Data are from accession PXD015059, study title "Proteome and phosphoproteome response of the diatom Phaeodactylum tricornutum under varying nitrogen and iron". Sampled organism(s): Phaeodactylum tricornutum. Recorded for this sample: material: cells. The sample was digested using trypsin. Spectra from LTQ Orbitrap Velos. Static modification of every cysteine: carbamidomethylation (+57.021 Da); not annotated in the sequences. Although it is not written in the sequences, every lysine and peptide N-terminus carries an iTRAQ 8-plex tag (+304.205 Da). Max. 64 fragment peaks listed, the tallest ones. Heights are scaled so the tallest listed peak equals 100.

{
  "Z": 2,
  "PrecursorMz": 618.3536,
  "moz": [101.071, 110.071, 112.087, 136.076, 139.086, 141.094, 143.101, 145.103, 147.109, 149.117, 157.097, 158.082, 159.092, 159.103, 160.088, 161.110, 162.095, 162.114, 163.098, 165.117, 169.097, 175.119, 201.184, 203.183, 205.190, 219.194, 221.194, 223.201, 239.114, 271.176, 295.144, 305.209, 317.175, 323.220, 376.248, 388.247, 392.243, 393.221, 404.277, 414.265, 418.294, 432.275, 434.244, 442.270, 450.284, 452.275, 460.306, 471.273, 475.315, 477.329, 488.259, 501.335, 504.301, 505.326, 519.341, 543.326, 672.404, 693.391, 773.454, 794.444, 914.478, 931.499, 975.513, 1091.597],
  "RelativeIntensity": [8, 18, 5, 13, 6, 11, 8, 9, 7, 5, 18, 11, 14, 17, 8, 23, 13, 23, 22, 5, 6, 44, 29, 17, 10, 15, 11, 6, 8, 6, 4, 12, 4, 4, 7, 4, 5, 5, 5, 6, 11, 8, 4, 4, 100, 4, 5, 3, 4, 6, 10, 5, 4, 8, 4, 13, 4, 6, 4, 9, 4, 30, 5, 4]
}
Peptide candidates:
- HTLEYLR (0.95)
Elemental formula: C49[13C]7H90N15[15N]O15 | Calculated monoisotopic mass: 1234.6977 Da | Mass error: -4.1 ppm | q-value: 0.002 | Source protein: asparagine--tRNA ligase (PTTT1_LOCUS23191, A0A8J9T5V9) | Protein positions: 101-107 | Species: Phaeodactylum tricornutum | Observed mass: 1234.693 Da
Assignments:
110.071	imm(H)
112.087	imm(R-NH3)
136.076	imm(Y)
175.119	y1
271.176	y2-NH3
393.221	b4++
434.244	y3-NH3
442.270	b1
543.326	b2
693.391	y5
794.444	y6